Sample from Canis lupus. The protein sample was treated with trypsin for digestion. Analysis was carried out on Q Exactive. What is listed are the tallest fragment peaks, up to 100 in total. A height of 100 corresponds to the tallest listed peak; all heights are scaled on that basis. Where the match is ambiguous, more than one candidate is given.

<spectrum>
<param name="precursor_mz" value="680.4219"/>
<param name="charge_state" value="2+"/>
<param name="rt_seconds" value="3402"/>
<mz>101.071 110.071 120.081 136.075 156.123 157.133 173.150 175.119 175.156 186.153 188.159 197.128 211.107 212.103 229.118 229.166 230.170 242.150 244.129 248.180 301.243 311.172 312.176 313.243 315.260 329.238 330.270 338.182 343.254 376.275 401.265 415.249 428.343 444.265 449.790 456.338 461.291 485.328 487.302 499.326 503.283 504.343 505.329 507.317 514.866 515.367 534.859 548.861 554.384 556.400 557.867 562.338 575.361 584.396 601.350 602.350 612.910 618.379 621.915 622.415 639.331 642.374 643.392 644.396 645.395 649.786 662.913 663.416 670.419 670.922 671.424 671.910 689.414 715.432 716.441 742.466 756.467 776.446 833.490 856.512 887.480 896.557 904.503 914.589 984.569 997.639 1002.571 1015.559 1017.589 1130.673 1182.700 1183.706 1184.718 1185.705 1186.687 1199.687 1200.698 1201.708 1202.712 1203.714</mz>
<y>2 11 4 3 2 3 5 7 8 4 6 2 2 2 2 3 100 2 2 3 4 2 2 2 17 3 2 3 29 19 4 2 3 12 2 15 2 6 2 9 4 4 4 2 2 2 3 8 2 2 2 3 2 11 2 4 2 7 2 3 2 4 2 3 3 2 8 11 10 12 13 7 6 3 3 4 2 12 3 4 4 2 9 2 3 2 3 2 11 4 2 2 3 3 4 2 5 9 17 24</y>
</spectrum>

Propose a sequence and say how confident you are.
[TMT6plex]-LLQSANQK[TMT6plex]
Match probability: 99%

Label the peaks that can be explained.
376.275 y1
618.379 y3
689.414 y4
776.446 y5
904.503 y6
1017.589 y7
343.254 b1
456.338 b2
584.396 b3
671.424 b4
742.466 b5
856.512 b6
984.569 b7
487.302 y2-NH3
601.350 y3-NH3
887.480 y6-NH3
315.260 a1
428.343 a2
556.400 a3
671.910 parent-NH3^2
101.071 immonium Q
230.170 tag ion

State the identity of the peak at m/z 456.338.
m/z 456.338 corresponds to b2, i.e. the first 2 residues (LL), charge 1+.

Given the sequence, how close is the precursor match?
Compared with the calculated m/z (680.4216), the error amounts to +0.4 ppm.

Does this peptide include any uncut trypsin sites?
No site was missed.

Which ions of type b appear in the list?
b1, b2, b3, b4, b5, b6 and b7.